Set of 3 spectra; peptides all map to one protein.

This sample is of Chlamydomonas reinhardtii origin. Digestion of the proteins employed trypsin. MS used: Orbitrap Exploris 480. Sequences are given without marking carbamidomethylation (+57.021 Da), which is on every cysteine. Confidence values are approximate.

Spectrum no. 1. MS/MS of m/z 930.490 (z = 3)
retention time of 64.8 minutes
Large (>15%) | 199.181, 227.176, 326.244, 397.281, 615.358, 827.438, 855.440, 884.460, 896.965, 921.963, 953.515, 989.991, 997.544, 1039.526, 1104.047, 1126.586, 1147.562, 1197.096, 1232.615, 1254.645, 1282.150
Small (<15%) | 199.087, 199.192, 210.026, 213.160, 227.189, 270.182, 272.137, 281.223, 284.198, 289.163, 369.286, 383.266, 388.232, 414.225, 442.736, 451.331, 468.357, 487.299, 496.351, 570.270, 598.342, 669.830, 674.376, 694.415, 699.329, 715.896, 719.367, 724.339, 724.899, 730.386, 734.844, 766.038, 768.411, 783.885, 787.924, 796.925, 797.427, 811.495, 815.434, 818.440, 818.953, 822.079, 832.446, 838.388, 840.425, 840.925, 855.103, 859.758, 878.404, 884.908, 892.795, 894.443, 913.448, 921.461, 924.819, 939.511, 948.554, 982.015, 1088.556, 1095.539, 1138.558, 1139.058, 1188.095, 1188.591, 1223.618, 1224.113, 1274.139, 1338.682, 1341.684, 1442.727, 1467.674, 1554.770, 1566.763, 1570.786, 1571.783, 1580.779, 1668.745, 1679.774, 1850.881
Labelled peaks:
y2	289.163
y3	388.232
y4	487.299
y5	615.358
y6	730.386
y7	827.438
y7^2+	414.225
y8	884.460
y8^2+	442.736
y9	997.544
y10	1126.586
y12	1254.645
y13	1341.684
y14	1442.727
y15	1570.786
y17^2+	921.461
y18^2+	989.991
y19^2+	1039.526
y20^2+	1104.047
y21^2+	1147.562
y22^2+	1197.096
y23^2+	1232.615
y23^3+	822.079
y24^2+	1282.150
y24^3+	855.103
y25^2+	1338.682
y25^3+	892.795
b2	227.176
b3	326.244
b4	397.281
b5	496.351
b8	811.495
b9	948.554
b12^2+	674.376
b13^2+	724.899
b14^2+	768.411
b15^2+	796.925
b16^2+	832.446
b17^2+	896.965
b18^2+	953.515
b19^2+	982.015
y2-NH3	272.137
y20-NH3^2+	1095.539
y21-H2O^2+	1138.558
y21-NH3^2+	1139.058
y22-H2O^2+	1188.095
y22-NH3^2+	1188.591
y23-H2O^2+	1223.618
y23-NH3^2+	1224.113
b7-H2O	694.415
b13-H2O^2+	715.896
b15-H2O^2+	787.924
a2	199.181
a4	369.286
a5	468.357
p-NH3^3+	924.819
internal LV	213.160
internal VAV	270.182
internal LVA	284.198
internal LVAV	383.266
b15^2+ isotope	797.427
y24^3+ isotope	855.440
y17^2+ isotope	921.963
y15 isotope	1571.783
Peptide: LLVAVSEVHRDQTSGAELGPDQVVNR
Conf.: 99%

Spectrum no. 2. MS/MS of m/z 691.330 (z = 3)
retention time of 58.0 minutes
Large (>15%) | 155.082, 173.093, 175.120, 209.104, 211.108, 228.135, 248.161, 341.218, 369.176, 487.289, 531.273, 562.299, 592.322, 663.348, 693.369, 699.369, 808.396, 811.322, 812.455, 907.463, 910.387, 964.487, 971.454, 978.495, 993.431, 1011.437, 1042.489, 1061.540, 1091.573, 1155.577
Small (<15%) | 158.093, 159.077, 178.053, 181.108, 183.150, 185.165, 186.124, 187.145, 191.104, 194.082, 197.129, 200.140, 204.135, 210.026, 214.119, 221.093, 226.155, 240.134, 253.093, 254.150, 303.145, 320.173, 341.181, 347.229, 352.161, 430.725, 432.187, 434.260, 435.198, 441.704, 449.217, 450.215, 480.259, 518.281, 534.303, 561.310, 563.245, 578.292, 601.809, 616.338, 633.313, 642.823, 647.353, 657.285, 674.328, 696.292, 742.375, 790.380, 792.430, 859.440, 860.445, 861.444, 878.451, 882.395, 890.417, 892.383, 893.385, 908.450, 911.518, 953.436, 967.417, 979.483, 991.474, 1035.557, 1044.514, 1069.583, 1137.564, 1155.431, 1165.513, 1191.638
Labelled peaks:
y1	175.120
y5	592.322
y6	693.369
y7	808.396
y8	907.463
y9	964.487
y10	1061.540
y10^2+	531.273
b2	159.077
b7	696.292
b8	811.322
b9	910.387
b10	1011.437
b12	1165.513
y1-NH3	158.093
y7-H2O	790.380
y10-NH3	1044.514
b9-H2O	892.383
b10-H2O	993.431
a9	882.395
internal PGV	254.150
internal VHD	352.161
internal PGVD	369.176
Peptide: TGDGEVHDVTPGVDTGFNVR
Conf.: 99%

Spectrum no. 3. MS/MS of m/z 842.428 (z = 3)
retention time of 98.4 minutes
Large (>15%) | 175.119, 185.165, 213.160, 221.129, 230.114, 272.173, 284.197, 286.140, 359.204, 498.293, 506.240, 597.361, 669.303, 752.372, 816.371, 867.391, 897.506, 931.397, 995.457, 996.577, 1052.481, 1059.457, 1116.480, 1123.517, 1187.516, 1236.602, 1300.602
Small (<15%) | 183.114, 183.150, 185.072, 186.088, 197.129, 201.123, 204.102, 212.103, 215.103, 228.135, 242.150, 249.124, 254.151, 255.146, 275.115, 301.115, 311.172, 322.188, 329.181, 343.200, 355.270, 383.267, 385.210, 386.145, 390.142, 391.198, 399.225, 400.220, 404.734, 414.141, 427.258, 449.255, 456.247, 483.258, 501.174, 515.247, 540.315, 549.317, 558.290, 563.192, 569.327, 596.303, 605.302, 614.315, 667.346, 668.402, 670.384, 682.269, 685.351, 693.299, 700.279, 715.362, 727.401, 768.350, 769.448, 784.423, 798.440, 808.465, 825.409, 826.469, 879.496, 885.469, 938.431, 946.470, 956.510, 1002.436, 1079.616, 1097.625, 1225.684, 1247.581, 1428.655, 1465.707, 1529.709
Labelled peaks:
y1	175.119
y2	272.173
y3	359.204
y4	506.240
y5	669.303
y6	816.371
y7	931.397
y8	1002.436
y9	1059.457
y10	1116.480
y11	1187.516
y12	1300.602
y13	1428.655
y14	1529.709
b2	213.160
b3	284.197
b4	383.267
b5	498.293
b6	597.361
b7	668.402
b8	769.448
b9	826.469
b10	897.506
b11	996.577
b12	1097.625
b13	1225.684
y2-NH3	255.146
y5-CH4SO	605.302
y6-CH4SO	752.372
y9-CH4SO	995.457
y10-CH4SO	1052.481
y11-CH4SO	1123.517
y12-CH4SO	1236.602
y14-CH4SO	1465.707
b9-H2O	808.465
b10-H2O	879.496
b12-H2O	1079.616
a2	185.165
a4	355.270
internal VT-H2O	183.114
internal AGG	186.088
internal VT	201.123
internal TQ-H2O	212.103
internal VD	215.103
internal GAV	228.135
internal TQ	230.114
internal QL	242.150
internal AVD	286.140
internal GGAD	301.115
internal VTQ-H2O	311.172
internal VTQ	329.181
internal TQL	343.200
internal VAVD	385.210
internal AVTQ	400.220
Peptide: LVAVDVATGAVTQLAGGADFYM(+15.99)SPR
Conf.: 99%

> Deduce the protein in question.
Peptidase S9 prolyl oligopeptidase catalytic domain-containing protein (CHLRE_10g423300v5, A0A2K3D9C0).

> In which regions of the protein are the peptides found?
TGDGEVHDVTPGVDTGFNVR (73-92), LLVAVSEVHRDQTSGAELGPDQVVNR (196-221), LVAVDVATGAVTQLAGGADFYMSPR (222-246).

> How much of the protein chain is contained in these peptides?
9% of the sequence (71 out of 815 residues).